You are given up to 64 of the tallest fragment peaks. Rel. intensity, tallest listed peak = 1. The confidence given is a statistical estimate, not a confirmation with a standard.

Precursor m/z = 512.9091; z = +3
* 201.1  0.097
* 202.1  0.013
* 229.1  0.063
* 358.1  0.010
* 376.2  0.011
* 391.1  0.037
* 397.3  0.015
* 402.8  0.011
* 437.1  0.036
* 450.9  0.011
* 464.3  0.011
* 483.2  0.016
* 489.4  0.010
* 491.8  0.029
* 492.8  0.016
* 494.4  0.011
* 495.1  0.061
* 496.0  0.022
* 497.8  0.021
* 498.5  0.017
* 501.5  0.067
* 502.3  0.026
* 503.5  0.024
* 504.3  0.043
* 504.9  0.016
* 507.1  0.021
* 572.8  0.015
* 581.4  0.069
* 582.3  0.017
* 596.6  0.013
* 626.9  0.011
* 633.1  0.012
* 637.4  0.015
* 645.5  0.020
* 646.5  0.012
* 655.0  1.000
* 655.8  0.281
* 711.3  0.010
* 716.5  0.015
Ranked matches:
#1 DIFQEVYDGHWK (0.99)
Mass error: +0.6 ppm
Explained intensity: 60%
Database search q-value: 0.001
Organism: Ceratopteris richardii
Ions assigned: 201.1 a2; 229.1 b2; 437.1 y10³⁺; 504.3 b4; 507.1 precursor-H2O³⁺; 581.4 y9²⁺; 655.0 y10²⁺

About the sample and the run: Organism: Ceratopteris richardii. Cleaved with trypsin. MS instrument: Orbitrap Fusion. Expect fragment mass errors of up to 0.5 m/z.